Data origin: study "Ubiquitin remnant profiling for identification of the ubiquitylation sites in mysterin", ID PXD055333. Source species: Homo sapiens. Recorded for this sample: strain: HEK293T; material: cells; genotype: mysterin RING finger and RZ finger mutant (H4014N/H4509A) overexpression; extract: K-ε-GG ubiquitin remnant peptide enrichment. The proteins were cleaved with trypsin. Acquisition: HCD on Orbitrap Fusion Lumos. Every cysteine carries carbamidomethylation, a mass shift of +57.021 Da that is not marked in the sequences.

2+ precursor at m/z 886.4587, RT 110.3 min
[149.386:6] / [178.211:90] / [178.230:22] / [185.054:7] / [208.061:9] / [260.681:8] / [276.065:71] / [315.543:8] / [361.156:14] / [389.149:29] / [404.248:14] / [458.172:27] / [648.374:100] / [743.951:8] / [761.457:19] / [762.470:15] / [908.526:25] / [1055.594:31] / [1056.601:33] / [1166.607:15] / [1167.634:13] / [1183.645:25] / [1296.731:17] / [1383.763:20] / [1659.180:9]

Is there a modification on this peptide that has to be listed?
No modifications to list.

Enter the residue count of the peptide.
15 amino acid residues.

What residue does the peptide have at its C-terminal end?
Lysine (K).

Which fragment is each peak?
y4 (404.25) | y6 (648.37) | y7 (761.46) | y8 (908.53) | y9 (1055.59) | y10 (1183.65) | y11 (1296.73) | y12 (1383.76) | b2 (276.07) | b3 (389.15) | y10-NH3 (1166.61) | b4-H2O (458.17) | a3 (361.16) | y9 iso1 (1056.60)

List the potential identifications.
  CDISLQFFLPFSLGK (almost certain, 99%)

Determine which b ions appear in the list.
b2 and b3.

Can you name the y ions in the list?
y4, y6, y7, y8, y9, y10, y11 and y12.